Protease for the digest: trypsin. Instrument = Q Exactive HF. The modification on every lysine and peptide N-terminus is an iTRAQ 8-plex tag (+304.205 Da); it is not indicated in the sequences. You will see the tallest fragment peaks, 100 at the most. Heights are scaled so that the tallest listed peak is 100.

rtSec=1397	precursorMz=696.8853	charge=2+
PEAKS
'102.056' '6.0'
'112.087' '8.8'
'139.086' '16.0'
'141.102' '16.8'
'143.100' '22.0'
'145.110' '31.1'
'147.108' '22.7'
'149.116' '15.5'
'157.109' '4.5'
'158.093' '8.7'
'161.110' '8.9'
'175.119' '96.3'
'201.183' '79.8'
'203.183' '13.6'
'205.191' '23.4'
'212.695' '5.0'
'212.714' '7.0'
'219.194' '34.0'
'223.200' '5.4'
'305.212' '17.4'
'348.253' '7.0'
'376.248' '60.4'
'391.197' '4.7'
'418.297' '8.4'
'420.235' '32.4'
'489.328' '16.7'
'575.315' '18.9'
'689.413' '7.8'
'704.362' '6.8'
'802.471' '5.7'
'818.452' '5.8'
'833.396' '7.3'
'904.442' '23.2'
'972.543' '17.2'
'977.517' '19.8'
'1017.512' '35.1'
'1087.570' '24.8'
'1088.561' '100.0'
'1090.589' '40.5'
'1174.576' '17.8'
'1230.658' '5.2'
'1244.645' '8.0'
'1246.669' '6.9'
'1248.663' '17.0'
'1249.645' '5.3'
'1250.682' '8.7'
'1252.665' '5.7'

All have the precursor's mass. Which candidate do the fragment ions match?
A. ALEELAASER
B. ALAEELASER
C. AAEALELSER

Option B. Matched fragment ions of the b and y series: 6 for A, 11 for B and 4 for C.

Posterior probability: 0.99
Marked peaks: immonium E (102.056), immonium R-NH3 (112.087), y(1)-H2O (157.109), y(1)-NH3 (158.093), y(1) (175.119), whole tag (305.212), a(1) (348.253), b(1) (376.248), y(3) (391.197), b(2) (489.328), y(5) (575.315), b(4) (689.413), y(6) (704.362), b(5) (818.452), y(7) (833.396), y(8) (904.442), y(9) (1017.512)